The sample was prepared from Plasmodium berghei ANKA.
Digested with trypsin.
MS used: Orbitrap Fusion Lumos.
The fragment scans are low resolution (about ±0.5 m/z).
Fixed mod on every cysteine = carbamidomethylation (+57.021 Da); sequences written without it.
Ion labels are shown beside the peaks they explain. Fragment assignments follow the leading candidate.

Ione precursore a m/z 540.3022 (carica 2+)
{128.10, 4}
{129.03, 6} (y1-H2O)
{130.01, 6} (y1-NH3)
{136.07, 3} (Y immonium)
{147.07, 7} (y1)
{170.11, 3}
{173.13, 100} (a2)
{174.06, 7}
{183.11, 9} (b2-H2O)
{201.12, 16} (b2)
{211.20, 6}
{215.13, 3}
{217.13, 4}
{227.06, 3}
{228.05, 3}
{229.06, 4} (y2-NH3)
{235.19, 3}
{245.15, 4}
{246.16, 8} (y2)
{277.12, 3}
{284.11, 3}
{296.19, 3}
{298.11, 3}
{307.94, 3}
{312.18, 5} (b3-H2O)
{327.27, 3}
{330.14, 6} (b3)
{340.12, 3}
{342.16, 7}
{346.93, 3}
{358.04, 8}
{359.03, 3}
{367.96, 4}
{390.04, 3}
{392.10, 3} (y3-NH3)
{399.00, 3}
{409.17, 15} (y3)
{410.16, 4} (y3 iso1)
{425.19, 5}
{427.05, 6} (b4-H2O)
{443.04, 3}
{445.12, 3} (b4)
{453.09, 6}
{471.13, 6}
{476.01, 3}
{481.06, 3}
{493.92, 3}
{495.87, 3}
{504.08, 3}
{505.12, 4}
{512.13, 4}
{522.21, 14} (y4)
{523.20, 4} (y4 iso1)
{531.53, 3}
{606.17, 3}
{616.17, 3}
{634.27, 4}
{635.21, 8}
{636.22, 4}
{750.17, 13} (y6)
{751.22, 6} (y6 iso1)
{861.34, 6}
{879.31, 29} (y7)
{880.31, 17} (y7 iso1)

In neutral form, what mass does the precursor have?
The calculation (m/z − 1.00728) × 2 returns 1078.590 Da.

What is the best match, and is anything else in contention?
SLEDLLYVK
Certainty: 99%

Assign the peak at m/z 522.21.
That peak, m/z 522.21, is y4: the last 4 residues (LYVK), charge 1+.

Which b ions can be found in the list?
b2, b3 and b4.

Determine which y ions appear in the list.
y1, y2, y3, y4, y6 and y7.